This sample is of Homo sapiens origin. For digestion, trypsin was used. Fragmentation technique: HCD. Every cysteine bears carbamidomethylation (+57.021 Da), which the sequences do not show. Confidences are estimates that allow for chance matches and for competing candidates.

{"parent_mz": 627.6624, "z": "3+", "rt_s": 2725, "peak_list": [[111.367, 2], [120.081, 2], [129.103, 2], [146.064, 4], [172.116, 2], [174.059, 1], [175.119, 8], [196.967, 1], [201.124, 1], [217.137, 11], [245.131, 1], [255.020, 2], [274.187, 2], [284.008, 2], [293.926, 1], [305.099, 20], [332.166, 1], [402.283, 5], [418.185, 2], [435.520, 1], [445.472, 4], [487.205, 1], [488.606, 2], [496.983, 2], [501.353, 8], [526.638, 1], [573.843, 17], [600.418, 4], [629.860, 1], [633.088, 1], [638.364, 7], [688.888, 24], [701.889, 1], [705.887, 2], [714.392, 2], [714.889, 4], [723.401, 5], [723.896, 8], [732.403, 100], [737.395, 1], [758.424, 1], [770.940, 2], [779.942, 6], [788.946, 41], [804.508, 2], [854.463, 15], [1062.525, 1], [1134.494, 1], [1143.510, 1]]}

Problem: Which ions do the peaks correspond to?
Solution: immonium F 120.081; a1 146.064; b1 174.059; y1 175.119; int LS 201.124; int ML-CO 217.137; int ML 245.131; y2 274.187; b2 305.099; int MLS 332.166; y3 402.283; b3 418.185; b4-H2O 487.205; y13^3 488.606; y4 501.353; y10^2 573.843; y5 600.418; y11^2 638.364; y12^2 688.888; y13-H2O^2 723.401; y13-NH3^2 723.896; y13^2 732.403; y14-H2O^2 779.942; y14^2 788.946; y7 804.508; y15^2 854.463; b10 1134.494

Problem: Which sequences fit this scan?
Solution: [Acetyl]-MMLSTEGREGFVVKVR, 99%